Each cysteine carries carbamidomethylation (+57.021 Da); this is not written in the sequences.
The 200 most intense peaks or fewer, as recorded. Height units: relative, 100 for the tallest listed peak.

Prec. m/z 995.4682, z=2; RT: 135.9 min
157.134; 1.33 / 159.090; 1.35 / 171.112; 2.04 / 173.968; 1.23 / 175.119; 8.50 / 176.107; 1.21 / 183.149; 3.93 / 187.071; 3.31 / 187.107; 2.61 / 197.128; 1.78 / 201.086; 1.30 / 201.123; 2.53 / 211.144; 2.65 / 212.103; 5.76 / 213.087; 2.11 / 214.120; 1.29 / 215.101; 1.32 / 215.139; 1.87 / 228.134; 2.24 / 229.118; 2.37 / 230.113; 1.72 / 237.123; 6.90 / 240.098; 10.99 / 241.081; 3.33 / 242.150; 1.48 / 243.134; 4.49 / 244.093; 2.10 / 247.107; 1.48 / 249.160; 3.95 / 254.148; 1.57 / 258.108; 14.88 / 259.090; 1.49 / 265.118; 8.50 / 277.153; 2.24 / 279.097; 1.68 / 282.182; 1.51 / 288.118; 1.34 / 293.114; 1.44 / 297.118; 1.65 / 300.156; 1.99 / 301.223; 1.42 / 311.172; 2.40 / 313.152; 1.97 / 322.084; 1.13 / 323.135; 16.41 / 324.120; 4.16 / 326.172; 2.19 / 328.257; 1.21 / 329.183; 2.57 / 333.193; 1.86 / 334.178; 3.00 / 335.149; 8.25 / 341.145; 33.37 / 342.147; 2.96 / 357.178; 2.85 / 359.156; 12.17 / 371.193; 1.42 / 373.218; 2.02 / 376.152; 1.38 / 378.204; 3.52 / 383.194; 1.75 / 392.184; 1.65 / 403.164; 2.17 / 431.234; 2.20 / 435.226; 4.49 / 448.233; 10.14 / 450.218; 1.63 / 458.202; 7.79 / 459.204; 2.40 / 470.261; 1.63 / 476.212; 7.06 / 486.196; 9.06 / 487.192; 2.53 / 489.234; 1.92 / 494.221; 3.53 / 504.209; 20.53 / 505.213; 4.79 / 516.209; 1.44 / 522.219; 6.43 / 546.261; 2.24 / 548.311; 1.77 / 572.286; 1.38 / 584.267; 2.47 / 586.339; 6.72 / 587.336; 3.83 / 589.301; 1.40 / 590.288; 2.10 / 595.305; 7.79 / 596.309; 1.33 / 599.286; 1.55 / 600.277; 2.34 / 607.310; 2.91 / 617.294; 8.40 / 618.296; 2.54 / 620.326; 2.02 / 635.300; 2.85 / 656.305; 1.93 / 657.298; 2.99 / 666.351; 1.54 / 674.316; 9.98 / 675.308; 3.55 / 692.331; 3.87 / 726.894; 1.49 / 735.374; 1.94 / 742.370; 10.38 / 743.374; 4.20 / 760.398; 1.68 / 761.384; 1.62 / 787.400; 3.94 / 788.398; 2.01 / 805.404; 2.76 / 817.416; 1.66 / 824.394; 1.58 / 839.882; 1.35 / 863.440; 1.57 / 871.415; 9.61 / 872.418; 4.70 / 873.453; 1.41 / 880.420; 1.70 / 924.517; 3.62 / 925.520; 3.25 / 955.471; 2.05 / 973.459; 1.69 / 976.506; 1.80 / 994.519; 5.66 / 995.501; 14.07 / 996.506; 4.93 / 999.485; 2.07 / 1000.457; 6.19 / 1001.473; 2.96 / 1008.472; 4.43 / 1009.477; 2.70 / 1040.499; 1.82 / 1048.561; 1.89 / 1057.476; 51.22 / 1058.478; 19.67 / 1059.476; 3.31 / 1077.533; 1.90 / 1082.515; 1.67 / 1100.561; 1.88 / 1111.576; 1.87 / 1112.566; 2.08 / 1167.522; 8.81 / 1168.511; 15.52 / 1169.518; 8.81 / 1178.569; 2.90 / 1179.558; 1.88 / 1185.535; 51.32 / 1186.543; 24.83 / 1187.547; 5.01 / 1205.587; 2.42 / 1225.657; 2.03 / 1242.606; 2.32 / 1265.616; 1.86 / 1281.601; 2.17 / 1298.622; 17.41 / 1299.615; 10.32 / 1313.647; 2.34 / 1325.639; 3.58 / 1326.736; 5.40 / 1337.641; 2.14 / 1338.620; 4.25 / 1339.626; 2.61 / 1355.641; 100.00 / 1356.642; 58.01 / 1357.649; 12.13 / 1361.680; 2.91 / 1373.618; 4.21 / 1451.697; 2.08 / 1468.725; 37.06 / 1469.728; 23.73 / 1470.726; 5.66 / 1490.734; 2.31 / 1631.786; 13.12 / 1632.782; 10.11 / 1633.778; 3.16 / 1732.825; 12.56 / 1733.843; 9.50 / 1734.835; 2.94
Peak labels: y_1 +R 175.12 | y_2 +C 335.15 | y_3 +L 448.23 | y_4 +F 595.31 | y_5 +F 742.37 | y_6 +E 871.42 | y_7 +E 1000.46 | y_8 +G 1057.48 | y_9 +Q 1185.54 | y_10 +I 1298.62 | y_11 +G 1355.64 | y_12 +L 1468.73 | y_13 +Y 1631.79 | y_14 +T 1732.83 | b_2 +EQ 258.11 | b_3 +T 359.16 | b_4 +Y 522.22 | b_5 +L 635.30 | b_6 +G 692.33 | b_7 +I 805.40 | y_9-H2O 1167.52 | y_9-NH3 1168.51 | y_9-H2O²⁺ 584.27 | y_10-NH3 1281.60 | y_11-H2O 1337.64 | y_11-NH3 1338.62 | y_12-NH3 1451.70 | b_2-H2O 240.10 | b_2-NH3 241.08 | b_3-H2O 341.15 | b_4-H2O 504.21 | b_5-H2O 617.29 | b_6-H2O 674.32 | b_7-H2O 787.40 | b_9-NH3 973.46 | a_2 230.11 | a_4 494.22 | a_5 607.31 | int LG 171.11 | int GE 187.07 | int TY-CO 237.12 | int IQ 242.15 | int TY-H2O 247.11 | int YL-CO 249.16 | int EE 259.09 | int TY 265.12 | int YL 277.15 | int YLG 334.18 | int TYL 378.20 | int TYLG 435.23 | b_3-H2O M+1 342.15 | b_4-H2O M+1 505.21 | y_4 M+1 596.31 | b_5-H2O M+1 618.30 | y_5 M+1 743.37 | b_7-H2O M+1 788.40 | y_6 M+1 872.42 | y_8 M+1 1058.48 | y_8 M+2 1059.48 | y_9-NH3 M+1 1169.52 | y_9 M+1 1186.54 | y_9 M+2 1187.55 | y_10 M+1 1299.62 | y_11-NH3 M+1 1339.63 | y_11 M+1 1356.64 | y_11 M+2 1357.65 | y_12 M+1 1469.73 | y_12 M+2 1470.73 | y_13 M+1 1632.78 | y_13 M+2 1633.78 | y_14 M+1 1733.84 | y_14 M+2 1734.84
Call: EQTYLGIQGEEFFLCR
Certainty: 99%
Elemental formula: C89H132N22O28S; Backbone bonds with an ion: 14 of 15; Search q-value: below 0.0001; Neutral mass: 1988.922 Da

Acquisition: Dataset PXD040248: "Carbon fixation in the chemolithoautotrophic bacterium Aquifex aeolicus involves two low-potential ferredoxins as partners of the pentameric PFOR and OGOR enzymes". Source organism: Aquifex aeolicus. The peptides result from digestion with trypsin. Instrument: Q Exactive; fragmentation: HCD.